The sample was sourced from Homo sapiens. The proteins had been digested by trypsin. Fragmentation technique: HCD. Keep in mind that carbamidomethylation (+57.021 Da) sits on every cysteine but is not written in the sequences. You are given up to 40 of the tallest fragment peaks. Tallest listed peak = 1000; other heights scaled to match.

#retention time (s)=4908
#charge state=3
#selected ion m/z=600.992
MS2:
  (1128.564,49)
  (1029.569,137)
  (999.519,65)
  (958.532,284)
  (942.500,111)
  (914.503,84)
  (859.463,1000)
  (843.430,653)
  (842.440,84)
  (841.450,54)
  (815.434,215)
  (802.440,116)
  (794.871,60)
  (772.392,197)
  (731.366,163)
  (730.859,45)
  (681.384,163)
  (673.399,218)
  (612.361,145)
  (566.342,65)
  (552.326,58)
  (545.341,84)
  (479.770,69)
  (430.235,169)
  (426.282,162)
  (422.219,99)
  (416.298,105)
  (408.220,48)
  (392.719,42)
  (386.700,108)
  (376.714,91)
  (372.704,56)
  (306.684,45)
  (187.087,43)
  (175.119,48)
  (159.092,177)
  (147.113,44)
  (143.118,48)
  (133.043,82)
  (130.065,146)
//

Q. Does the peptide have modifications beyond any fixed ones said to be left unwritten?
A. No, nothing to report.

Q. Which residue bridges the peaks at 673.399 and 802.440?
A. The match is glutamate (E): gap 129.041, residue mass 129.043.

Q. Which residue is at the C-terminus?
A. Lysine, i.e. K.

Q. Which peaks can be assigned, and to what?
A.
147.113,y1
416.298,y3
545.341,y4
673.399,y5
802.440,y6
859.463,y7
430.235,y7²⁺
958.532,y8
479.770,y8²⁺
1029.569,y9
426.282,b4
612.361,b5
306.684,b5²⁺
772.392,b6
386.700,b6²⁺
843.430,b7
422.219,b7²⁺
942.500,b8
999.519,b9
1128.564,b10
392.719,y6-H2O²⁺
841.450,y7-H2O
842.440,y7-NH3
815.434,a7
914.503,a8
133.043,immonium C(cam)
159.092,immonium W

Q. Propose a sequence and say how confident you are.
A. ARVVWCAVGEQELRK, probability 99%

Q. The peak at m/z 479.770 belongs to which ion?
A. The peak at m/z 479.770 comes from y8²⁺, that is, the last 8 residues (VGEQELRK), charge 2+.